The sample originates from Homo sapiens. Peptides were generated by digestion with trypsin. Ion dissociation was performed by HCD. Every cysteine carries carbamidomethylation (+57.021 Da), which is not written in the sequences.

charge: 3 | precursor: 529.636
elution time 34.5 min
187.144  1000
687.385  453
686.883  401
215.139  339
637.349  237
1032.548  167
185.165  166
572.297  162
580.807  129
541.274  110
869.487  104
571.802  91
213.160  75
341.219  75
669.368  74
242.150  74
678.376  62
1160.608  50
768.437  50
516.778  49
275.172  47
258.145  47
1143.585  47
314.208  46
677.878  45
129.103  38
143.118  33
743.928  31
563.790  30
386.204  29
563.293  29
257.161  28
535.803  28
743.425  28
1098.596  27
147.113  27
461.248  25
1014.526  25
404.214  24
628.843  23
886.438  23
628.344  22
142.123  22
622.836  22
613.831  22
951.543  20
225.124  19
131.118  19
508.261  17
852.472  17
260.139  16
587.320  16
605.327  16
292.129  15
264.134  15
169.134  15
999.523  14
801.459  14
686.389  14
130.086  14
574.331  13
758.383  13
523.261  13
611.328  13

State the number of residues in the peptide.
Peptide length = 13 residues.

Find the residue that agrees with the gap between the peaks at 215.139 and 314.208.
The gap is 99.069, which matches valine (V), residue mass 99.068.

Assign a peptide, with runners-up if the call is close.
{"TLVIQYTVKHEQK": "99%"}

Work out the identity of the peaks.
129.103 -> y(1)-H2O, 130.086 -> y(1)-NH3, 147.113 -> y(1), 185.165 -> internal LV-CO, 187.144 -> a(2), 213.160 -> internal LV, 215.139 -> b(2), 242.150 -> internal IQ, 257.161 -> y(2)-H2O, 258.145 -> y(2)-NH3, 264.134 -> internal QY-CO, 275.172 -> y(2), 292.129 -> internal QY, 314.208 -> b(3), 341.219 -> internal VIQ, 386.204 -> y(3)-H2O, 404.214 -> y(3), 508.261 -> y(8)-NH3 2+, 516.778 -> y(8) 2+, 523.261 -> y(4)-H2O, 541.274 -> y(4), 571.802 -> y(9)-H2O 2+, 572.297 -> y(9)-NH3 2+, 580.807 -> y(9) 2+, 628.344 -> y(10)-H2O 2+, 628.843 -> y(10)-H2O 2+ 13C, 637.349 -> y(10) 2+, 669.368 -> y(5), 677.878 -> y(11)-H2O 2+, 678.376 -> y(11)-NH3 2+, 686.883 -> y(11) 2+, 687.385 -> y(11) 2+ 13C, 743.425 -> y(12) 2+, 743.928 -> y(12) 2+ 13C, 768.437 -> y(6), 801.459 -> b(7)-H2O, 869.487 -> y(7), 1032.548 -> y(8), 1143.585 -> y(9)-NH3, 1160.608 -> y(9)

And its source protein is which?
Calreticulin-3 (CALR3, Q96L12), residues 90 to 102.

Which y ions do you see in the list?
y1, y2, y3, y4, y5, y6, y7, y8, y9, y10, y11 and y12.

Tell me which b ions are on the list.
b2 and b3.